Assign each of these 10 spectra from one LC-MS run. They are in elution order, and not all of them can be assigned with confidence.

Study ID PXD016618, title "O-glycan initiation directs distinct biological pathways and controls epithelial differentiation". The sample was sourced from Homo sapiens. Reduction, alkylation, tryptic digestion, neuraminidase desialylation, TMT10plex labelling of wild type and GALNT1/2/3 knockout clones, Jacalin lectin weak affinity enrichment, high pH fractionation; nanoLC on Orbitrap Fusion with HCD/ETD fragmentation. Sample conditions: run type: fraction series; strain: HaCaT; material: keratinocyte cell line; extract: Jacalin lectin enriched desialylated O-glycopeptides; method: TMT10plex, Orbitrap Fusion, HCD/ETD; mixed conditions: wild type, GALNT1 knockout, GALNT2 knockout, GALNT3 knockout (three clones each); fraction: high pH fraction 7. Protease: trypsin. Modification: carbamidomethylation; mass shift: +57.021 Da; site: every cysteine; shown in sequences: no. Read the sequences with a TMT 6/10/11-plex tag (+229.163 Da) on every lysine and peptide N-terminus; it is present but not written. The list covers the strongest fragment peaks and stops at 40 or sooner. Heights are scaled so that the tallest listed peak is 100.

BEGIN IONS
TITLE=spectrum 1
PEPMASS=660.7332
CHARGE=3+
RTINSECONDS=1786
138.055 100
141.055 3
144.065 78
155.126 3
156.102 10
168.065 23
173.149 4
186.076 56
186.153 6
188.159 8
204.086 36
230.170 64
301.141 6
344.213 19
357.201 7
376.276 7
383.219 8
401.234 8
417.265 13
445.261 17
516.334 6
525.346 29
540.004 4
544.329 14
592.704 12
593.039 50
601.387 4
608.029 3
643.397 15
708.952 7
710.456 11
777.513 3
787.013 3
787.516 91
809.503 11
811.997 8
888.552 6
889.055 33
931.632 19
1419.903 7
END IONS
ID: NTVVPTKK plus O-linked sugar of composition HexNAc2 (+406.159 Da), site not determined
Match confidence: highly likely, 90%
Matched peaks: {"138.055": "HexNAc fragment oxonium", "144.065": "HexNAc fragment oxonium", "168.065": "HexNAc-2H2O oxonium", "186.076": "HexNAc-H2O oxonium", "204.086": "HexNAc oxonium", "230.170": "tag ion", "344.213": "b1+", "376.276": "y1+", "417.265": "a2+", "445.261": "b2+", "516.334": "a3+", "525.346": "Y0+++", "544.329": "b3+", "593.039": "Y1+++", "643.397": "b4+", "787.516": "Y0++", "889.055": "Y1++", "931.632": "y4+"}

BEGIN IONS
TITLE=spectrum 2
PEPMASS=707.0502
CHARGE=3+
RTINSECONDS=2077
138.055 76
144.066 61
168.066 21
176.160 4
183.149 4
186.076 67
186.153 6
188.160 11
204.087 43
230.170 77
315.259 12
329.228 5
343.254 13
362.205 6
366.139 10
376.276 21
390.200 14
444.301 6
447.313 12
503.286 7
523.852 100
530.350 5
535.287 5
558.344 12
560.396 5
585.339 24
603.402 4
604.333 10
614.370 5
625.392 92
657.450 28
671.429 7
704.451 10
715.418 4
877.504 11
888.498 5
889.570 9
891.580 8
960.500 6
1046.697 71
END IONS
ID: CITPTGTHPLAK plus O-linked sugar of composition HexNAc1Hex1 (+365.132 Da), site not determined
Match confidence: highly likely, 90%
Matched peaks: {"138.055": "HexNAc fragment oxonium", "144.066": "HexNAc fragment oxonium", "168.066": "HexNAc-2H2O oxonium", "186.076": "HexNAc-H2O oxonium", "204.087": "HexNAc oxonium", "230.170": "tag ion", "329.228": "y4++", "362.205": "a1+", "366.139": "HexHexNAc oxonium", "376.276": "y1+", "390.200": "b1+", "447.313": "y2+", "503.286": "b2+", "560.396": "y3+", "585.339": "Y0+++", "604.333": "b3+", "657.450": "y4+", "877.504": "Y0++", "960.500": "b7+"}

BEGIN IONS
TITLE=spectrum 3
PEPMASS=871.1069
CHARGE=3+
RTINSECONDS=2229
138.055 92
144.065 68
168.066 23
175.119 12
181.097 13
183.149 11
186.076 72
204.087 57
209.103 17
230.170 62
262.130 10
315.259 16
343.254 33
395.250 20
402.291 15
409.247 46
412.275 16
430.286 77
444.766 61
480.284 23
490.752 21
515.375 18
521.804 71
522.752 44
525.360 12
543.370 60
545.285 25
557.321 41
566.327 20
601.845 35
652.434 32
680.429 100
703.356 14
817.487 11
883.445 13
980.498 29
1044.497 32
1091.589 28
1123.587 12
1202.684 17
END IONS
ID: LSLHHAATAAPPM(ox)GTPLCR plus O-linked sugar of composition HexNAc1Hex1 (+365.132 Da), site not determined
Match confidence: highly likely, 90%
Matched peaks: {"138.055": "HexNAc fragment oxonium", "144.065": "HexNAc fragment oxonium", "168.066": "HexNAc-2H2O oxonium", "175.119": "y1+", "186.076": "HexNAc-H2O oxonium", "204.087": "HexNAc oxonium", "209.103": "int HA", "230.170": "tag ion", "315.259": "a1+", "343.254": "b1+", "402.291": "a2+", "409.247": "b5++", "412.275": "b2-H2O+", "430.286": "b2+", "444.766": "b6++", "480.284": "b7++", "490.752": "y9-CH4SO++", "515.375": "a3+", "521.804": "b8-H2O++", "522.752": "y9++", "525.360": "b3-H2O+", "543.370": "b3+", "545.285": "y4+", "557.321": "b9-H2O++", "566.327": "b9++", "601.845": "b10++", "652.434": "a4+", "680.429": "b4+", "703.356": "y6+", "817.487": "b5+", "883.445": "y8-CH4SO+", "980.498": "y9-CH4SO+", "1044.497": "y9+", "1123.587": "Y0++", "1202.684": "b10+"}

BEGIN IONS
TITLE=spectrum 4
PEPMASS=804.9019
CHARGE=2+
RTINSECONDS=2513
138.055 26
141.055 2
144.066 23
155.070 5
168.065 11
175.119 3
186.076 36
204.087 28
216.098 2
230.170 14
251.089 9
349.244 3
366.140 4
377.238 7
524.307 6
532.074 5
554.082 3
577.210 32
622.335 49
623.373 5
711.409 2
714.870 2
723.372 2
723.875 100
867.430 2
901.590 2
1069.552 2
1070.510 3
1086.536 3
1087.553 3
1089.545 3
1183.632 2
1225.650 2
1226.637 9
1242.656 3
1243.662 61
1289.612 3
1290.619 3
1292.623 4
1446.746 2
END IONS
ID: FFVSSSQGR and O-linked sugar of composition HexNAc1Hex1 (+365.132 Da), position not fixed by the fragments
Match confidence: highly likely, 90%
Matched peaks: {"138.055": "HexNAc fragment oxonium", "144.066": "HexNAc fragment oxonium", "168.065": "HexNAc-2H2O oxonium", "175.119": "y1+", "186.076": "HexNAc-H2O oxonium", "204.087": "HexNAc oxonium", "216.098": "int SQ", "230.170": "tag ion", "349.244": "a1+", "366.140": "HexHexNAc oxonium", "377.238": "b1+", "524.307": "b2+", "622.335": "Y0++", "623.373": "b3+", "723.875": "Y1++", "867.430": "y8+", "1069.552": "b8+", "1243.662": "Y0+", "1446.746": "Y1+"}

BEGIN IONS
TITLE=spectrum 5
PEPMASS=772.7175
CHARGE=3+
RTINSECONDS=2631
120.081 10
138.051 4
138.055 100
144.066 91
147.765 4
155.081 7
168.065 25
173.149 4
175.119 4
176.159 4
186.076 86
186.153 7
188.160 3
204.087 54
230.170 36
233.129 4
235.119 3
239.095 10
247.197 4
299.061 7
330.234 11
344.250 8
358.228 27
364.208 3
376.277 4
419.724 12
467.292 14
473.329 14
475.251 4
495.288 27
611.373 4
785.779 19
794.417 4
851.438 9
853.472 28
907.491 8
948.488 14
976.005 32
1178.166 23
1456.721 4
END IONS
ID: QHPYTFPGGSGTVFAR with O-linked sugar of composition HexNAc1Hex1 (+365.132 Da) (unlocalised)
Match confidence: highly likely, 90%
Matched peaks: {"120.081": "imm(F)", "138.055": "HexNAc fragment oxonium", "144.066": "HexNAc fragment oxonium", "155.081": "int PG", "168.065": "HexNAc-2H2O oxonium", "175.119": "y1+", "186.076": "HexNAc-H2O oxonium", "204.087": "HexNAc oxonium", "230.170": "tag ion", "235.119": "int HP", "330.234": "a1+", "358.228": "b1+", "419.724": "b5-H2O++", "467.292": "a2+", "495.288": "b2+", "794.417": "y8+", "851.438": "y9+", "948.488": "y10+", "976.005": "Y0++", "1456.721": "y14+"}

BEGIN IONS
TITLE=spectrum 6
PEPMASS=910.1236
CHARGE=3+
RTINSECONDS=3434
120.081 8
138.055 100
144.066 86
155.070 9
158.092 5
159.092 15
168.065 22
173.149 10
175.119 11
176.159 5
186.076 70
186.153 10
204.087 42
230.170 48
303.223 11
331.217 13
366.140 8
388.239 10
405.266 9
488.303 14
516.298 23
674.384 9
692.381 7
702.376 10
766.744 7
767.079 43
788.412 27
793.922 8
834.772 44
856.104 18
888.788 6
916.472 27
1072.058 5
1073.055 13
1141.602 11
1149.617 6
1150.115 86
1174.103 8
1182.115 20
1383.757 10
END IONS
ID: no peptide assigned

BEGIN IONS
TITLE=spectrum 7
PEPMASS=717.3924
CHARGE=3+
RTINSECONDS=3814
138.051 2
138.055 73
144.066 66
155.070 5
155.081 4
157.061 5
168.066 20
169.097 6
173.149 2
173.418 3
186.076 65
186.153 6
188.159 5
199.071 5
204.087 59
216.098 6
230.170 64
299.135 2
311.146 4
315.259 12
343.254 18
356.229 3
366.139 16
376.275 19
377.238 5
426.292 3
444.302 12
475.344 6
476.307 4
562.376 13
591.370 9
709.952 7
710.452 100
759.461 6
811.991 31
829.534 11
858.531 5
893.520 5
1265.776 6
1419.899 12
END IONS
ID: LTFPAVSVK plus O-linked sugar of composition HexNAc2Hex2 (+730.264 Da), site not determined
Match confidence: highly likely, 90%
Matched peaks: {"138.055": "HexNAc fragment oxonium", "144.066": "HexNAc fragment oxonium", "168.066": "HexNAc-2H2O oxonium", "169.097": "int PA", "186.076": "HexNAc-H2O oxonium", "204.087": "HexNAc oxonium", "230.170": "tag ion", "315.259": "a1+", "343.254": "b1+", "366.139": "HexHexNAc oxonium", "376.275": "y1+", "426.292": "b2-H2O+", "444.302": "b2+", "475.344": "y2+", "562.376": "y3+", "591.370": "b3+", "710.452": "Y0++", "759.461": "b5+", "811.991": "Y1++", "829.534": "y6+", "858.531": "b6+", "1419.899": "Y0+"}

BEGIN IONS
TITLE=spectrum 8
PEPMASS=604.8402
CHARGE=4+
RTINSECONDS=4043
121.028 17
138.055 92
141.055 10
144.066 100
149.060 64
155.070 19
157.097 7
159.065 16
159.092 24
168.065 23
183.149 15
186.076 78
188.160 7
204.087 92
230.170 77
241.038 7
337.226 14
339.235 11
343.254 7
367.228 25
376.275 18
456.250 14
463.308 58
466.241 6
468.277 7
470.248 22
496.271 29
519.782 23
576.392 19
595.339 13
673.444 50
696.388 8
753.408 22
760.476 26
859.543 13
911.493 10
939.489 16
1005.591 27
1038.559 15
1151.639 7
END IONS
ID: HEVTGWVLVSPLSK, carrying O-linked sugar of composition HexNAc2 (+406.159 Da) at an undetermined site
Match confidence: highly likely, 90%
Matched peaks: {"138.055": "HexNAc fragment oxonium", "144.066": "HexNAc fragment oxonium", "159.092": "imm(W)", "168.065": "HexNAc-2H2O oxonium", "186.076": "HexNAc-H2O oxonium", "204.087": "HexNAc oxonium", "230.170": "tag ion", "337.226": "y4++", "339.235": "a1+", "367.228": "b1+", "376.275": "y1+", "463.308": "y2+", "468.277": "a2+", "470.248": "b6++", "496.271": "b2+", "519.782": "b7++", "576.392": "y3+", "595.339": "b3+", "673.444": "y4+", "696.388": "b4+", "753.408": "b5+", "760.476": "y5+", "859.543": "y6+", "911.493": "a6+", "939.489": "b6+", "1005.591": "Y0++", "1038.559": "b7+", "1151.639": "b8+"}

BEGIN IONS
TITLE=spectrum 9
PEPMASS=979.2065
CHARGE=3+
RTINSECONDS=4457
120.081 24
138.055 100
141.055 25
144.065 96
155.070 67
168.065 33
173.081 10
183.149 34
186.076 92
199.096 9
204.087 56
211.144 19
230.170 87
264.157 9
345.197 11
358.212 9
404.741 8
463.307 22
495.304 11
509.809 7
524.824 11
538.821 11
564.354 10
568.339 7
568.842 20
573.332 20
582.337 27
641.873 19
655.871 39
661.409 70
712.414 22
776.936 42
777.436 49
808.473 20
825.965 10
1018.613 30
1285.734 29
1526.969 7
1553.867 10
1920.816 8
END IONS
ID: DKISSSSFIEPIFPTSK, carrying O-linked sugar of composition HexNAc1Hex1 (+365.132 Da) at an undetermined site
Match confidence: highly likely, 90%
Matched peaks: {"120.081": "imm(F)", "138.055": "HexNAc fragment oxonium", "144.065": "HexNAc fragment oxonium", "168.065": "HexNAc-2H2O oxonium", "183.149": "int PI-CO", "186.076": "HexNAc-H2O oxonium", "204.087": "HexNAc oxonium", "211.144": "int PI", "230.170": "tag ion", "345.197": "b1+", "358.212": "int PIF", "404.741": "y5++", "463.307": "y2+", "495.304": "b5++", "509.809": "y7++", "538.821": "b6++", "564.354": "y3+", "573.332": "b7-H2O++", "582.337": "b7++", "655.871": "b8++", "661.409": "y4+", "712.414": "b9++", "776.936": "b10++", "777.436": "b10++ 13C", "808.473": "y5+", "1018.613": "y7+", "1285.734": "Y0++"}

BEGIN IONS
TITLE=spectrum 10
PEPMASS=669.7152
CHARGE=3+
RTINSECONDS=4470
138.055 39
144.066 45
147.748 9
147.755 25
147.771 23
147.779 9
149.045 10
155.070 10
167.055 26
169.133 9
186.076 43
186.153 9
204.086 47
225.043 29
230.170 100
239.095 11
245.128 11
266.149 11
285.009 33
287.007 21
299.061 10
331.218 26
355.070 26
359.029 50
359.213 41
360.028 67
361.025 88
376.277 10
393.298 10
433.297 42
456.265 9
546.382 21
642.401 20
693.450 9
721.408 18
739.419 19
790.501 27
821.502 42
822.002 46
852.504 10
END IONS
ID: EPPVS(O-HexNAc1Hex1)LPFLGK
Match confidence: highly likely, 90%
Elemental formula: C87[13C]8H153N15[15N]2O29
Precursor error: +0.4 ppm
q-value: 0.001
Matched peaks: {"138.055": "HexNAc fragment oxonium", "144.066": "HexNAc fragment oxonium", "186.076": "HexNAc-H2O oxonium", "204.086": "HexNAc oxonium", "230.170": "tag ion", "245.128": "int PF", "331.218": "a1+", "359.213": "b1+", "376.277": "y1+", "433.297": "y2+", "456.265": "b2+", "546.382": "y3+", "642.401": "y10++", "693.450": "y4+", "721.408": "b5-H2O+", "739.419": "b5+", "790.501": "y5+", "821.502": "Y0++", "822.002": "Y0++ 13C", "852.504": "b6+"}